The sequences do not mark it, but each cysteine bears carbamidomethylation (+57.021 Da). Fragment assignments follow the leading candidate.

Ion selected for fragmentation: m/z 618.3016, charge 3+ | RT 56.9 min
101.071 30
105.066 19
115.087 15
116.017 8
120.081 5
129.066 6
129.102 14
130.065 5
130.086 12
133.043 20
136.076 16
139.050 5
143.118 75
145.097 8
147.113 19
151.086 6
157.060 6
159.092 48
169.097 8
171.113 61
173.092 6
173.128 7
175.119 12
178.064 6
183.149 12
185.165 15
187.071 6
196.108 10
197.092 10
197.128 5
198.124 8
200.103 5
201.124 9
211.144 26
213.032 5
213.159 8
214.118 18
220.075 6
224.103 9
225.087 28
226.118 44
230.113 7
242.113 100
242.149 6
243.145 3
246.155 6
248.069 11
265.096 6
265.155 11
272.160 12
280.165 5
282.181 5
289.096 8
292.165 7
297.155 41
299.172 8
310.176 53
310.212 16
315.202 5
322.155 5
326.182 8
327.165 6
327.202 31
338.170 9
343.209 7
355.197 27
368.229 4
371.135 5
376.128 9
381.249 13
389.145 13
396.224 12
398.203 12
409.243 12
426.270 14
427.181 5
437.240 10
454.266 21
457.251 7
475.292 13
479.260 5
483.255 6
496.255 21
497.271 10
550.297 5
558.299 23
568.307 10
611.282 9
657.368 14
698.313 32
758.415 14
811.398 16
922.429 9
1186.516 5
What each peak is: y1 +K (147.11), y2 +Y (310.18), y3 +W (496.26), y4 +D (611.28), y5 +S (698.31), y6 +L (811.40), y9 +SCQ (1186.52), b2 +AV (171.11), b3 +T (272.16), b5 +PQ (497.27), b6 +A (568.31), y1-18 (129.10), y1-17 (130.09), y2-18 (292.17), y7-17 (922.43), b5-18 (479.26), b6-18 (550.30), a2 (143.12), int(PQA) (297.16), int(QAV) (299.17), int(TPQ) (327.17), int(SDW-18) (371.14), int(SCQ) (376.13), int(SDW) (389.15), int(PQAV) (396.22), int(TPQA) (398.20), int(PQAVS) (483.26), imm Q (101.07), imm C(cam) (133.04), imm Y (136.08), imm W (159.09)
Hits:
  AVTPQAVSCQLSDWYK	0.99
Molecular formula: C82H125N21O26S | Precursor mass error: +0.2 ppm | Bond coverage: 11 of 15 | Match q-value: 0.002 | Precursor neutral mass: 1851.883 Da | Order not fixed by the main ion series: A1-V2, P4-Q5, S8-Q10

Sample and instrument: Source species: Mus musculus. Sample conditions: strain: CD1; material: plasma; extract: heparin-bound fraction; health: normal pancreas. The proteins were cleaved with trypsin. Spectrometer: Q Exactive.